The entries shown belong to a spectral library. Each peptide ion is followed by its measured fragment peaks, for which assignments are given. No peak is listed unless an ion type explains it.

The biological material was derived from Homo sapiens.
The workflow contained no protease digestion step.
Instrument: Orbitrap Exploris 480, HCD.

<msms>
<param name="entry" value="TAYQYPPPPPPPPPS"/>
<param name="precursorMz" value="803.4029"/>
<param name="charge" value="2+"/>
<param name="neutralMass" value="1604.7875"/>
<Mz>1015.503 821.394 785.425 767.413 724.343 688.368 627.274 591.314 494.262 464.213 397.208 336.155 300.156 292.169 292.131 203.103 195.113 173.092 136.076</Mz>
<ab>8.0 10.4 68.0 9.4 7.8 32.8 15.3 100.0 69.1 20.3 84.2 14.9 60.1 14.4 43.3 18.6 15.2 12.8 42.9</ab>
<label>"b9" "b7" "y8" "y8-18" "b6" "y7" "b5" "y6" "y5" "b4" "y4" "b3" "y3" "internal PPP" "internal YQ" "y2" "internal PP" "b2" "imm Y"</label>
</msms>
Chance of being right: 99%